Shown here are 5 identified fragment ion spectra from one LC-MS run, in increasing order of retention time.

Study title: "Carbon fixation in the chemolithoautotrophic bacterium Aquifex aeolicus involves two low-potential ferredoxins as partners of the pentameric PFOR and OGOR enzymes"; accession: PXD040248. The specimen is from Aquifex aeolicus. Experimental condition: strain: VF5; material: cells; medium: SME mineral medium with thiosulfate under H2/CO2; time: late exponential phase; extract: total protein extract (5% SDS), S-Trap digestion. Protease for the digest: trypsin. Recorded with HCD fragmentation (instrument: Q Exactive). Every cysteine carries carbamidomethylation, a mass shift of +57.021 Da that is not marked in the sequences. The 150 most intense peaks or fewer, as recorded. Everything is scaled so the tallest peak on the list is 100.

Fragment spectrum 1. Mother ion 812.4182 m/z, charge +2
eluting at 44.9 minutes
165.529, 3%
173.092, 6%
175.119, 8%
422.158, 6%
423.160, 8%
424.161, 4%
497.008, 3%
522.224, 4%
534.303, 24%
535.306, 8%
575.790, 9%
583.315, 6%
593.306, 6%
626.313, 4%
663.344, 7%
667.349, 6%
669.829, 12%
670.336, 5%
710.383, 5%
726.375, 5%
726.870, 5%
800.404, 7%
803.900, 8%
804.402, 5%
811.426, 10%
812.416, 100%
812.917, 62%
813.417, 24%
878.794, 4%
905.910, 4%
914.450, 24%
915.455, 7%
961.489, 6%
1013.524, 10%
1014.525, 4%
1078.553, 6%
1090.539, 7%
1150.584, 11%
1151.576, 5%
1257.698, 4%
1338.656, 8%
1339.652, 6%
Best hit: TAISTHVNHEPYVR - very high, 99%
Intensity explained: 84%
Backbone bonds with an ion: 10 of 13
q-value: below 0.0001
Protein: citrate synthase (unknown stereospecificity) (gltA, O66541)
Organism: Aquifex aeolicus
Neutral mass: 1622.822 Da
Order not fixed by the main ion series: T1-A2, P11-V13
Peaks accounted for: 175.119 is y1, 534.303 is y4, 663.344 is y5, 800.404 is y6, 914.450 is y7, 1013.524 is y8, 1150.584 is y9, 575.790 is y9²⁺, 626.313 is y10²⁺, 1338.656 is y11, 669.829 is y11²⁺, 726.375 is y12²⁺, 173.092 is b2, 710.383 is b7, 961.489 is b9, 1090.539 is b10, 593.306 is b6-H2O, 803.900 is parent-NH3²⁺, 812.416 is parent²⁺, 535.306 is y4 M+1, 670.336 is y11²⁺ M+1, 726.870 is y12²⁺ M+1, 804.402 is parent-NH3²⁺ M+1, 812.917 is parent²⁺ M+1, 813.417 is parent²⁺ M+2, 915.455 is y7 M+1, 1014.525 is y8 M+1, 1339.652 is y11 M+1

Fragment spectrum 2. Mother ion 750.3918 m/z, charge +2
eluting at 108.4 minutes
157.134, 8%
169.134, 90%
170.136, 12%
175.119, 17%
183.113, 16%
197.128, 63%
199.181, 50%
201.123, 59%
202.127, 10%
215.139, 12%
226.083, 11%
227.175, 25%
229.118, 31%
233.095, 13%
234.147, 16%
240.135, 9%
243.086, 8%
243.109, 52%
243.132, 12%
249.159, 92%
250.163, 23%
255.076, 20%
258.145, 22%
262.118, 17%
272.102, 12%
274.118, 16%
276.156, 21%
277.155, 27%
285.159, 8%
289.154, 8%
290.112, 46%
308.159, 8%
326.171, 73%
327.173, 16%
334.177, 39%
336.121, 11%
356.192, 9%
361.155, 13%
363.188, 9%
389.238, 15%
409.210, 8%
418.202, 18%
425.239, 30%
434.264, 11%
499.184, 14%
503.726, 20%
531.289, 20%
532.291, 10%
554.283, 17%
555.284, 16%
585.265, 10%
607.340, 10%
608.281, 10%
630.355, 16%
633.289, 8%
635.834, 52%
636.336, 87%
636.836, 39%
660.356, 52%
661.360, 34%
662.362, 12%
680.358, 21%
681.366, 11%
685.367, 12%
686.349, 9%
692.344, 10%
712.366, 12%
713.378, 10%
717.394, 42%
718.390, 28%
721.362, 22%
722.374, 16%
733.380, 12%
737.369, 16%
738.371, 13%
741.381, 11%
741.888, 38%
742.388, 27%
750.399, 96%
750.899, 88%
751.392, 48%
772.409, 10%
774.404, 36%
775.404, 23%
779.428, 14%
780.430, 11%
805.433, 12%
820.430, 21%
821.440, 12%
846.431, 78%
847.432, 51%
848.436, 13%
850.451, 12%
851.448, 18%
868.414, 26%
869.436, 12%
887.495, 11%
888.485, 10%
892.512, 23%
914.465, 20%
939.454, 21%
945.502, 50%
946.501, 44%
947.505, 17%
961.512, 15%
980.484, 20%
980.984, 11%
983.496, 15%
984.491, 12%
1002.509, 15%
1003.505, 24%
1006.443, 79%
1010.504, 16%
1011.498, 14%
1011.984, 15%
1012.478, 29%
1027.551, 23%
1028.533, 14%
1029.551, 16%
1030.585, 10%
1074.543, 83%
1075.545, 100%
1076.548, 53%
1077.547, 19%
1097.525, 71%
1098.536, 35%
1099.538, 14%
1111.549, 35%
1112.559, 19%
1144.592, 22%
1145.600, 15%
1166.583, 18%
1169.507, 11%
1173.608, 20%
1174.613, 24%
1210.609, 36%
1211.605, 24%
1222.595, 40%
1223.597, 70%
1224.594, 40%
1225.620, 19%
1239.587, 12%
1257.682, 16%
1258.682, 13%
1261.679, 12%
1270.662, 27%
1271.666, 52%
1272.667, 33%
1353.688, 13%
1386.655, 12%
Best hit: NQLDHLVYQLEK - high, 90%
Intensity explained: 18%
Backbone bonds with an ion: 9 of 11
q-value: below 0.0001
Protein: Chaperone protein DnaK (dnaK, O67118)
Organism: Aquifex aeolicus
Neutral mass: 1498.769 Da
Order not fixed by the main ion series: N1-Q2, D4-H5
Peaks accounted for: 276.156 is y2, 389.238 is y3, 680.358 is y5, 779.428 is y6, 892.512 is y7, 1144.592 is y9, 1257.682 is y10, 243.109 is b2, 356.192 is b3, 608.281 is b5, 721.362 is b6, 820.430 is b7, 983.496 is b8, 1111.549 is b9, 1353.688 is b11, 258.145 is y2-H2O, 226.083 is b2-NH3, 741.381 is parent-H2O²⁺, 741.888 is parent-NH3²⁺, 750.399 is parent²⁺, 681.366 is y5 M+1, 742.388 is parent-NH3²⁺ M+1, 750.899 is parent²⁺ M+1, 780.430 is y6 M+1, 821.440 is b7 M+1, 984.491 is b8 M+1, 1112.559 is b9 M+1, 1145.600 is y9 M+1, 1258.682 is y10 M+1
Probably co-isolated: EVPVEVESVINER [z=2] - 175.119 is y1, 229.118 is b2, 326.171 is b3, 418.202 is y3, 425.239 is b4, 531.289 is y4, 554.283 is b5, 630.355 is y5, 846.431 is y7, 945.502 is y8, 1074.543 is y9, 1173.608 is y10, 1270.662 is y11

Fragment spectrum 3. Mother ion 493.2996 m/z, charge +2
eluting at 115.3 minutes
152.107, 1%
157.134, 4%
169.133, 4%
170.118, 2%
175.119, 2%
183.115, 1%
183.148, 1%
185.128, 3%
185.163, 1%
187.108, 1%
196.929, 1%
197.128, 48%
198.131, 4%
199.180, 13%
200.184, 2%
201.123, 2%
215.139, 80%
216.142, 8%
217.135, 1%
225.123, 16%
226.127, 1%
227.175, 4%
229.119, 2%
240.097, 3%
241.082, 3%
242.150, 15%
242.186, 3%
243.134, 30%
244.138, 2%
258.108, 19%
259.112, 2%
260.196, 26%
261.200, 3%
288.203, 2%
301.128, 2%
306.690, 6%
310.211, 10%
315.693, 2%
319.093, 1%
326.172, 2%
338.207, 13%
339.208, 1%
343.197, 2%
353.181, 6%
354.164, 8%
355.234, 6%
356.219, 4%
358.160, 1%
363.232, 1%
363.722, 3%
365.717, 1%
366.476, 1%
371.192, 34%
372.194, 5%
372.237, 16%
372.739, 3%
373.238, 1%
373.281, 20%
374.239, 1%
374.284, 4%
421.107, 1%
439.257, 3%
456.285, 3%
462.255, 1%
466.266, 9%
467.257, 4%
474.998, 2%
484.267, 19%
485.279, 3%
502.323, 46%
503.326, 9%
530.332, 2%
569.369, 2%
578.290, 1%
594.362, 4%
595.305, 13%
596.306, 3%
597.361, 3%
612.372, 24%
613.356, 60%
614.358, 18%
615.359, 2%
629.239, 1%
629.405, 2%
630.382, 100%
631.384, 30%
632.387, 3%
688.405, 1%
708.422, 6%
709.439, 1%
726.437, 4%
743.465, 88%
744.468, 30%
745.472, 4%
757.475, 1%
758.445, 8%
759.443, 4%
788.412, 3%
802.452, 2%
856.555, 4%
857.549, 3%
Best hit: ELIQELLK - very high, 99%
Intensity explained: 80%
Backbone bonds with an ion: 6 of 7
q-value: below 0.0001
Protein: Argininosuccinate lyase (argH, O67383)
Organism: Aquifex aeolicus
Neutral mass: 984.585 Da
Order not fixed by the main ion series: L7-K8
Peaks accounted for: 260.196 is y2, 373.281 is y3, 502.323 is y4, 630.382 is y5, 315.693 is y5²⁺, 743.465 is y6, 372.237 is y6²⁺, 856.555 is y7, 243.134 is b2, 356.219 is b3, 242.186 is y2-H2O, 612.372 is y5-H2O, 613.356 is y5-NH3, 306.690 is y5-H2O²⁺, 726.437 is y6-NH3, 363.232 is y6-H2O²⁺, 363.722 is y6-NH3²⁺, 225.123 is b2-H2O, 338.207 is b3-H2O, 466.266 is b4-H2O, 595.305 is b5-H2O, 215.139 is a2, 199.180 is int LI-CO, 227.175 is int LI, 240.097 is int QE-H2O, 242.150 is int IQ, 258.108 is int QE, 353.181 is int IQE-H2O, 355.234 is int LIQ, 371.192 is int IQE, 200.184 is int LI-CO M+1, 216.142 is a2 M+1, 226.127 is b2-H2O M+1, 244.138 is b2 M+1, 259.112 is int QE M+1, 261.200 is y2 M+1, 339.208 is b3-H2O M+1, 372.194 is int IQE M+1, 372.739 is y6²⁺ M+1, 373.238 is y6²⁺ M+2, 374.284 is y3 M+1, 503.326 is y4 M+1, 596.306 is b5-H2O M+1, 614.358 is y5-NH3 M+1, 615.359 is y5-NH3 M+2, 631.384 is y5 M+1, 632.387 is y5 M+2, 744.468 is y6 M+1, 745.472 is y6 M+2

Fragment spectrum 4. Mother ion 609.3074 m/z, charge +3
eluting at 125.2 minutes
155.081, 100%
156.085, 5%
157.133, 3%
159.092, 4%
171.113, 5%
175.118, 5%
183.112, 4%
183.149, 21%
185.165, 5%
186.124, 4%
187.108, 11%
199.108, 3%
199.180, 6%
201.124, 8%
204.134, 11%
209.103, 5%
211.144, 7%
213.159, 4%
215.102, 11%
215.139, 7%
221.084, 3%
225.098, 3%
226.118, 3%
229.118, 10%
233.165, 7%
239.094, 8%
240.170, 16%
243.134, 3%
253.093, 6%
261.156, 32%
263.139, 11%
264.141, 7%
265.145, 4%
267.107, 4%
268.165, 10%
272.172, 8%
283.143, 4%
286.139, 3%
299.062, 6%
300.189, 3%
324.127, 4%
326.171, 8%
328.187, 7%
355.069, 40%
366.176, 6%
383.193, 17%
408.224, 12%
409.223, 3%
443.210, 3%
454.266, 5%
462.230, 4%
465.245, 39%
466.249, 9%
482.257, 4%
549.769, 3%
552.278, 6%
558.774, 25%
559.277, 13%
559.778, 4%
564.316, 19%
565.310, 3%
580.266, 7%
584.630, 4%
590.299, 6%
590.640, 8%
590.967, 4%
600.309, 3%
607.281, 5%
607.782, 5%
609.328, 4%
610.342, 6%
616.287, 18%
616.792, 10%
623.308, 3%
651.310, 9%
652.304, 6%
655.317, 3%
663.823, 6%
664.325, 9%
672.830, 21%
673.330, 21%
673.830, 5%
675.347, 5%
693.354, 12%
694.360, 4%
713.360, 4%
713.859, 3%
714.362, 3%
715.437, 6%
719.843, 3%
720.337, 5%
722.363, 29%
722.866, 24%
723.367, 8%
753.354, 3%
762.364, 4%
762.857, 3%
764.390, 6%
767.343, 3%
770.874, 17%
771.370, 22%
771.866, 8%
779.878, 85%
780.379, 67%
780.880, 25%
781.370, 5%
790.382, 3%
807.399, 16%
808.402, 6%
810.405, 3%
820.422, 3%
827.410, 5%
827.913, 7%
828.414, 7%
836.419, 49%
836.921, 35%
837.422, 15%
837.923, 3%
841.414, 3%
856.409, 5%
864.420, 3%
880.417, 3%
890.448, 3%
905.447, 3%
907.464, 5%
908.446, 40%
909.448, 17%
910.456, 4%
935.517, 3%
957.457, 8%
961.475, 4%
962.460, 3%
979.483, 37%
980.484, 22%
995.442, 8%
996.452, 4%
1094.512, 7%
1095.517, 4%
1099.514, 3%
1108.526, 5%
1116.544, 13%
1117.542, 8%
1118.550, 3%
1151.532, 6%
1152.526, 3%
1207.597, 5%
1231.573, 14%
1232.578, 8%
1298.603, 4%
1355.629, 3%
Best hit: GPIDVLDHATNEVGFGGK - very high, 99%
Intensity explained: 77%
Backbone bonds with an ion: 16 of 17
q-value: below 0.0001
Protein: Uncharacterized protein aq_1612 (aq_1612, O67542)
Organism: Aquifex aeolicus
Neutral mass: 1824.900 Da
Order not fixed by the main ion series: G17-K18
Peaks accounted for: 204.134 is y2, 261.156 is y3, 408.224 is y4, 465.245 is y5, 564.316 is y6, 693.354 is y7, 807.399 is y8, 908.446 is y9, 979.483 is y10, 1116.544 is y11, 558.774 is y11²⁺, 1231.573 is y12, 616.287 is y12²⁺, 672.830 is y13²⁺, 722.363 is y14²⁺, 779.878 is y15²⁺, 836.419 is y16²⁺, 590.299 is y17³⁺, 155.081 is b2, 268.165 is b3, 383.193 is b4, 482.257 is b5, 186.124 is y2-H2O, 187.108 is y2-NH3, 675.347 is y7-H2O, 961.475 is y10-H2O, 962.460 is y10-NH3, 1099.514 is y11-NH3, 549.769 is y11-H2O²⁺, 607.281 is y12-H2O²⁺, 663.823 is y13-H2O²⁺, 713.360 is y14-H2O²⁺, 770.874 is y15-H2O²⁺, 771.370 is y15-NH3²⁺, 827.410 is y16-H2O²⁺, 827.913 is y16-NH3²⁺, 240.170 is a3, 454.266 is a5, 183.149 is int PI-CO, 185.165 is int VL-CO, 201.124 is int ID-CO, 209.103 is int HA, 211.144 is int PI, 213.159 is int VL, 215.102 is int DV, 225.098 is int DH-CO, 229.118 is int ID, 253.093 is int DH, 286.139 is int EVG, 326.171 is int PID, 328.187 is int IDV, 366.176 is int LDH, 443.210 is int DVLD, 156.085 is b2 M+1, 466.249 is y5 M+1, 559.277 is y11²⁺ M+1, 559.778 is y11²⁺ M+2, 607.782 is y12-H2O²⁺ M+1, 616.792 is y12²⁺ M+1, 664.325 is y13-H2O²⁺ M+1, 673.330 is y13²⁺ M+1, 673.830 is y13²⁺ M+2, 694.360 is y7 M+1, 713.859 is y14-H2O²⁺ M+1, 714.362 is y14-H2O²⁺ M+2, 722.866 is y14²⁺ M+1, 723.367 is y14²⁺ M+2, 771.866 is y15-NH3²⁺ M+1, 780.379 is y15²⁺ M+1, 780.880 is y15²⁺ M+2, 808.402 is y8 M+1, 828.414 is y16-NH3²⁺ M+1, 836.921 is y16²⁺ M+1, 837.422 is y16²⁺ M+2, 837.923 is y16²⁺ M+3, 909.448 is y9 M+1, 910.456 is y9 M+2, 980.484 is y10 M+1, 1117.542 is y11 M+1, 1118.550 is y11 M+2, 1232.578 is y12 M+1

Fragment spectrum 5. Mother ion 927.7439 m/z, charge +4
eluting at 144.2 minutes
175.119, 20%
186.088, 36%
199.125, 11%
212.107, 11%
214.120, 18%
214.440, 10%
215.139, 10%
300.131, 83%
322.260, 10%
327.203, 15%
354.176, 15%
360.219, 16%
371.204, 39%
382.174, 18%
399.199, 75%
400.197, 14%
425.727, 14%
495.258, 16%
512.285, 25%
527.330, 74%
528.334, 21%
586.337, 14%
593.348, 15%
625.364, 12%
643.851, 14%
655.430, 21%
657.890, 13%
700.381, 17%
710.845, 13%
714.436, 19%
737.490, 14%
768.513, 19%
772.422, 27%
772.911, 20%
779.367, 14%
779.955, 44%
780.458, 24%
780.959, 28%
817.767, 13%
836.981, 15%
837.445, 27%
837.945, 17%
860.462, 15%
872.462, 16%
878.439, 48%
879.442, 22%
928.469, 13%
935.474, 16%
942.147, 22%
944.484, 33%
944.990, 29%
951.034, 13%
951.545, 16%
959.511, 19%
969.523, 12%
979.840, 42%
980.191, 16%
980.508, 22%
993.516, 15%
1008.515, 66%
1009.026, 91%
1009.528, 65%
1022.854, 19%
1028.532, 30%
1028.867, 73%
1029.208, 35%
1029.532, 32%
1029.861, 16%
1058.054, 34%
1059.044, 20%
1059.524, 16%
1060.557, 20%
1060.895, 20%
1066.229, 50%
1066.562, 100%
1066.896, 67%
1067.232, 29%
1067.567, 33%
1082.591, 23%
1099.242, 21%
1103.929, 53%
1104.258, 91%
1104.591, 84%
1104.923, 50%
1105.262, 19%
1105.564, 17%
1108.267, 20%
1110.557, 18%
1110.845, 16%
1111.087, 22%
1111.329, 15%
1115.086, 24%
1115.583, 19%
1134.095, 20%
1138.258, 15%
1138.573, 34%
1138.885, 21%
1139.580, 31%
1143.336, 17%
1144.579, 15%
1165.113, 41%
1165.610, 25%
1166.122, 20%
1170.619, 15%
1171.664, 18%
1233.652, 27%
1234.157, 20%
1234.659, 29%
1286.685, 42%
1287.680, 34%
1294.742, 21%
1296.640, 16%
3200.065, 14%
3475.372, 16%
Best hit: ANNVILFIDELHTLVGAGSAEGSIDASNMLKPALAR - very high, 99%
Intensity explained: 53%
Backbone bonds with an ion: 19 of 35
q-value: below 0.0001
Protein: ATP-dependent Clp protease (clpC, O67325)
Organism: Aquifex aeolicus
Neutral mass: 3706.946 Da
Order not fixed by the main ion series: A1-N2, F7-E10, T13-L14, G16-A17, G18-S19, A20-S23, A26-M29, P32-A35
Peaks accounted for: 175.119 is y1, 527.330 is y5, 655.430 is y6, 768.513 is y7, 1171.664 is y11, 586.337 is y11²⁺, 1286.685 is y12, 643.851 is y12²⁺, 700.381 is y13²⁺, 872.462 is y17²⁺, 944.484 is y19²⁺, 1008.515 is y21²⁺, 1058.054 is y22²⁺, 1165.113 is y24²⁺, 1233.652 is y25²⁺, 860.462 is y26³⁺, 1028.532 is y30³⁺, 1066.229 is y31³⁺, 1103.929 is y32³⁺, 186.088 is b2, 300.131 is b3, 399.199 is b4, 512.285 is b5, 625.364 is b6, 935.474 is y19-H2O²⁺, 382.174 is b4-NH3, 495.258 is b5-NH3, 371.204 is a4, 214.120 is int NV, 215.139 is int TL, 327.203 is int NVI, 528.334 is y5 M+1, 944.990 is y19²⁺ M+1, 1028.867 is y30³⁺ M+1, 1029.208 is y30³⁺ M+2, 1066.562 is y31³⁺ M+1, 1066.896 is y31³⁺ M+2, 1067.232 is y31³⁺ M+3, 1104.258 is y32³⁺ M+1, 1104.591 is y32³⁺ M+2, 1104.923 is y32³⁺ M+3, 1165.610 is y24²⁺ M+1, 1234.157 is y25²⁺ M+1, 1234.659 is y25²⁺ M+2, 1287.680 is y12 M+1